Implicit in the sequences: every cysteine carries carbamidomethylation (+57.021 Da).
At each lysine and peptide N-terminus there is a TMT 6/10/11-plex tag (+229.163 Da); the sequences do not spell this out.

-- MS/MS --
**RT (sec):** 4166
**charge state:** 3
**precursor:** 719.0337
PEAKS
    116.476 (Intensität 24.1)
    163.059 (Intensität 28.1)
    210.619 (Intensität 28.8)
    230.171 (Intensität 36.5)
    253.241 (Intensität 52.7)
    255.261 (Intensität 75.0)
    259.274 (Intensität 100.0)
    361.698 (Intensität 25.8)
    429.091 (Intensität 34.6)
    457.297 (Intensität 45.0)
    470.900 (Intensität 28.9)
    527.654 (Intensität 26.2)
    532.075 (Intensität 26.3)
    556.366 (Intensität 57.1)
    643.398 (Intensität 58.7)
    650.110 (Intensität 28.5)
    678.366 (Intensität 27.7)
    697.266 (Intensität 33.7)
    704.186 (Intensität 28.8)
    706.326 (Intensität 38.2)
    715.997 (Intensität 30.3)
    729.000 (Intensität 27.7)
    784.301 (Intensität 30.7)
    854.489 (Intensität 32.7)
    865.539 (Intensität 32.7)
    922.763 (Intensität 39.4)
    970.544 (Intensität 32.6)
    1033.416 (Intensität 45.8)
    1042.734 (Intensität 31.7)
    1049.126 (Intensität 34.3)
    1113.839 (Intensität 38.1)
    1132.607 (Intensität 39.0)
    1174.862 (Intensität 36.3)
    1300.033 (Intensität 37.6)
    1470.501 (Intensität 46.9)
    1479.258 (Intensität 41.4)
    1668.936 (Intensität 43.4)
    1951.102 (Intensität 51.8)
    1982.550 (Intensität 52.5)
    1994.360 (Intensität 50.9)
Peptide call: NLVSPNNPQQQTAACQR (fairly confident)
Modified residues: only the fixed ones; Precursor mass error: -0.5 ppm; Backbone bonds with an ion: 5 of 16; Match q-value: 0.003; From protein: General vesicular transport factor p115 (MGAL_10B080518, A0A8B6BYG9); Species: Mytilus galloprovincialis; Precursor neutral mass: 2154.079 Da; Order not fixed by the main ion series: N1-L2, P5-N6, N7-Q11, T12-R17
Assignments: cleaved tag (230.17), b2 (457.30), b3 (556.37), b4 (643.40), y6 (706.33), b6 (854.49)

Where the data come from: The sample was obtained from Mytilus galloprovincialis. Experimental condition: run type: fraction series; material: gills; mixed conditions: control, solvent control (acetone) and TDCPP 10 µg/L at 7 and 28 days; extract: high pH reversed-phase peptide fraction; fraction: fraction 5. Protease: trypsin. Spectrometer: LTQ Orbitrap Elite.